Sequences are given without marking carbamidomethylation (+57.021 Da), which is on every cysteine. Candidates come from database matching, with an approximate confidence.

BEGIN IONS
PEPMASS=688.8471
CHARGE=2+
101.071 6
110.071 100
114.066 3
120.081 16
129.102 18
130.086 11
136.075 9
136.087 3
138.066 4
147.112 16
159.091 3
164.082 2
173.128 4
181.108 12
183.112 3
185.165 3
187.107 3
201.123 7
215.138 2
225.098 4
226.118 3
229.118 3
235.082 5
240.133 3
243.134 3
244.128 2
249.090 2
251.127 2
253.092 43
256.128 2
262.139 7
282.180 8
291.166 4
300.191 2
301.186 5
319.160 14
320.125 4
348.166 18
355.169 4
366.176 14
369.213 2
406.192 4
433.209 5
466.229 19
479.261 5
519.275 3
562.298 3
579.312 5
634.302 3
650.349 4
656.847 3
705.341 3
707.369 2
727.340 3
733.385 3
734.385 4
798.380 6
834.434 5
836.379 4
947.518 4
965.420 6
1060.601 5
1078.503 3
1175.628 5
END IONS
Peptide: HDLLTM(+15.99)AIFGDK [high, 99%]
Calculated mass: 1375.6806 Da
Error: -0.7 ppm
Explained intensity: 76%
Bonds covered: 9 of 11
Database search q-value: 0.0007
Protein: Pro-epidermal growth factor (Egf, P07522)
Measured neutral mass: 1375.680 Da
Stretches of unproven order: H1-D2, T5-M6
Annotated peaks:
ion	m/z
y1 +K	147.112
y2 +D	262.139
y3 +G	319.160
y4 +F	466.229
y5 +I	579.312
y6 +A	650.349
b2 +HD	253.092
b3 +L	366.176
b4 +L	479.261
b6 +TM(+15.99)	727.340
b7 +A	798.380
y1-H2O	129.102
y1-NH3	130.086
y2-H2O	244.128
y7-CH4SO	733.385
y8-CH4SO	834.434
y9-CH4SO	947.518
y10-CH4SO	1060.601
y11-CH4SO	1175.628
b2-H2O	235.082
b3-H2O	348.166
b5-H2O	562.298
b6-H2O^2+	355.169
b7-CH4SO	734.385
a2	225.098
prec-CH4SO^2+	656.847
int. DL-CO	201.123
int. LT	215.138
int. DL	229.118
int. TM(+15.99)	249.090
int. TM(+15.99)A	320.125
int. LTM(+15.99)A	433.209
H immonium	110.071
F immonium	120.081

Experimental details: Species of origin: Rattus norvegicus. Sample details: method: nanoLC-MS/MS, data-dependent acquisition, label-free. The protein sample was treated with trypsin for digestion.